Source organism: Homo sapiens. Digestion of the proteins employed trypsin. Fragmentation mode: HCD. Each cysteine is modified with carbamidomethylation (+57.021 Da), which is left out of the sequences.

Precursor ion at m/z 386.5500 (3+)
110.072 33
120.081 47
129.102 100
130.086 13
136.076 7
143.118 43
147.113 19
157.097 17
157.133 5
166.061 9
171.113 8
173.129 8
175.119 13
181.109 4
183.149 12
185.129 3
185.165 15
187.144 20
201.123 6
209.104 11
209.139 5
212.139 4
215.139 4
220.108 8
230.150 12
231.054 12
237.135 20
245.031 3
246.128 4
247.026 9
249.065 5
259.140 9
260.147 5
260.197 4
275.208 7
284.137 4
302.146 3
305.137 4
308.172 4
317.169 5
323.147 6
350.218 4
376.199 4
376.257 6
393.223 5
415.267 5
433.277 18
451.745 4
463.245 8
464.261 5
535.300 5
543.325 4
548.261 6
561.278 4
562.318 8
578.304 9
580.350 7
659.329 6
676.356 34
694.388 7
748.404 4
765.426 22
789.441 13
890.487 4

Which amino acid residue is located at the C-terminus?
Residue: lysine (K).

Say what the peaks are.
147.113 is y1 +K; 275.208 is y2 +K; 376.257 is y3 +T; 433.277 is y4 +G; 580.350 is y5 +F; 694.388 is y6 +N; 765.426 is y7 +A; 451.745 is y8^2+ +H; 157.097 is b1 +(+43.01)-L; 393.223 is b3 +VH; 464.261 is b4 +A; 578.304 is b5 +N; 130.086 is y1-NH3; 415.267 is y4-H2O; 748.404 is y7-NH3; 561.278 is b5-NH3; 129.102 is a1; 181.109 is internal-HA-CO; 209.104 is internal-HA; 209.139 is internal-VH-CO; 212.139 is internal-TK-H2O; 230.150 is internal-TK; 237.135 is internal-VH; 308.172 is internal-VHA; 323.147 is internal-HAN; 110.072 is immonium H; 120.081 is immonium F

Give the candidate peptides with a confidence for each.
(+43.01)-LVHANFGTKK (very likely, 90%)

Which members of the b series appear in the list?
b1, b3, b4 and b5.

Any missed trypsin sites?
1, after K9.

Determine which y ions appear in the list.
y1, y2, y3, y4, y5, y6, y7 and y8.

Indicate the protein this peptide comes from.
Transferrin receptor protein 1 (TFRC, P02786), residues 232 to 241.